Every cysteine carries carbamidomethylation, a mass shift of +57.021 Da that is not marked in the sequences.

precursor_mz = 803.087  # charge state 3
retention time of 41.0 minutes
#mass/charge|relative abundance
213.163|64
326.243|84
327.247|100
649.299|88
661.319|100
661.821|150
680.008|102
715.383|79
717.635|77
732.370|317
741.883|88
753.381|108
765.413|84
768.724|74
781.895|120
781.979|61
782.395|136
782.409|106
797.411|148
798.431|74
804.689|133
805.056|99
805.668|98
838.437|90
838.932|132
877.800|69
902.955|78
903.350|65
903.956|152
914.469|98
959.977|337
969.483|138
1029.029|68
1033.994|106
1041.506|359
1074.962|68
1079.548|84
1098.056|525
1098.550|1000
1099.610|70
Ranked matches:
1. LVLYNELGAIKDEAGLQEFER (probable)
Mods: none
Intensity explained: 65%
Cleavages seen: 9 of 20
Stretches of unproven order: L1-V2, A9-I10, K11-A14, G15-R21
Assigned peaks: 1098.550 is y19^2 iso1, 1098.056 is y19^2, 1041.506 is y18^2, 959.977 is y17^2, 732.370 is y19^3, 661.821 is y11^2 iso1, 797.411 is parent-NH3^3, 782.395 is y14^2 iso1, 838.932 is y15^2 iso1, 781.895 is y14^2, 753.381 is y13^2, 661.319 is y11^2, 838.437 is y15^2, 326.243 is b3, 765.413 is b14^2, 902.955 is y16^2, 213.163 is b2

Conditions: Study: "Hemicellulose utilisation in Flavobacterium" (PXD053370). Sample origin: Flavobacterium sp. F52. Sample conditions: strain: DSM2064 (UW101); material: whole cells; medium: minimal A medium with xyloglucan. enzyme=trypsin. MS/MS acquired on Orbitrap Fusion.